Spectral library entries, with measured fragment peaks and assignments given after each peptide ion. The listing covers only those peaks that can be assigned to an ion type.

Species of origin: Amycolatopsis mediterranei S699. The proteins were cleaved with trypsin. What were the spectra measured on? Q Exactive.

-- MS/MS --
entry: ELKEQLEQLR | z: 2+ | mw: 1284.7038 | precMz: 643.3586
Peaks
175.119   0.371 y1;
215.139   0.343 a2;
482.258   0.139 b4-H2O;
522.296   0.635 y8^2;
545.302   0.247 y4;
578.843   0.083 y9^2;
634.354   0.703 precursor-H2O^2;
658.385   0.379 y5;
786.449   0.449 y6;
915.489   1.000 y7;
1043.576   0.313 y8
Match confidence: 99%